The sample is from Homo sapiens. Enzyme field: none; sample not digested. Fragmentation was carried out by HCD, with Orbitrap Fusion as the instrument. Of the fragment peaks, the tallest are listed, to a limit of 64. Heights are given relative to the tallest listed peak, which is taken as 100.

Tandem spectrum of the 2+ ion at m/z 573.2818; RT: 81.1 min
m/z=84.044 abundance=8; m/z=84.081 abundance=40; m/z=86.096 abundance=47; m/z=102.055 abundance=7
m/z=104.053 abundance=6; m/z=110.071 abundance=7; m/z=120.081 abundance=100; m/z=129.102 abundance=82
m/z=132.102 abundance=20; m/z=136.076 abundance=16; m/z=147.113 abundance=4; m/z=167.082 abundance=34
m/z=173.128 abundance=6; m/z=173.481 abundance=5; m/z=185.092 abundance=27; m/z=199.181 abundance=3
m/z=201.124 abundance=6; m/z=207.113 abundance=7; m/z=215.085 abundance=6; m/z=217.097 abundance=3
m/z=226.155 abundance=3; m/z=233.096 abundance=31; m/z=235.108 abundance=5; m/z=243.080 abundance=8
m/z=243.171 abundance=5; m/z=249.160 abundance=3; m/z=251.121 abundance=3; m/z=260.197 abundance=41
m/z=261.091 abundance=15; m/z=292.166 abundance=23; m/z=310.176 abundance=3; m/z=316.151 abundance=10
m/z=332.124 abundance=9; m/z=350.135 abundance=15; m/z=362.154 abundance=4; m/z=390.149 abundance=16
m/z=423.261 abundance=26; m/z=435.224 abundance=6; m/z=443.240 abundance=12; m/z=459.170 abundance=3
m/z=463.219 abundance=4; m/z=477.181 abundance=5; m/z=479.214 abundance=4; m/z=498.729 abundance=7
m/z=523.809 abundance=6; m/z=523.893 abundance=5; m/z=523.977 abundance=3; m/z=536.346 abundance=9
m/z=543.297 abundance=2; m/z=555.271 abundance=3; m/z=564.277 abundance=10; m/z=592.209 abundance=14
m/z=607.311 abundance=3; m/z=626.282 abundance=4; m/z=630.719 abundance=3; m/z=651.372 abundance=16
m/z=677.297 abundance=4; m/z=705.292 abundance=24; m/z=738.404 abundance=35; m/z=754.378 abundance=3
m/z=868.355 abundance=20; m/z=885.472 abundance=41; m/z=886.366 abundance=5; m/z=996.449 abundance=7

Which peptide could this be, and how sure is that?
EMFSDIYKI
Confidence: 99%

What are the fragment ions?
84.044 (E-H2O immonium) | 84.081 (K-NH3 immonium) | 86.096 (L/I immonium) | 102.055 (a1) | 104.053 (M immonium) | 120.081 (F immonium) | 132.102 (y1) | 136.076 (Y immonium) | 207.113 (FS-CO internal) | 217.097 (FS-H2O internal) | 233.096 (a2) | 235.108 (FS internal) | 243.080 (b2-H2O) | 243.171 (y2-NH3) | 260.197 (y2) | 261.091 (b2) | 292.166 (YK internal) | 316.151 (SDI internal) | 332.124 (FSD-H2O internal) | 350.135 (FSD internal) | 390.149 (b3-H2O) | 423.261 (y3) | 443.240 (y7++) | 463.219 (FSDI internal) | 477.181 (b4-H2O) | 479.214 (SDIY internal) | 498.729 (b8-H2O++) | 536.346 (y4) | 564.277 (precursor-H2O++) | 592.209 (b5-H2O) | 651.372 (y5) | 705.292 (b6-H2O) | 738.404 (y6) | 868.355 (b7-H2O) | 885.472 (y7) | 886.366 (b7) | 996.449 (b8-H2O)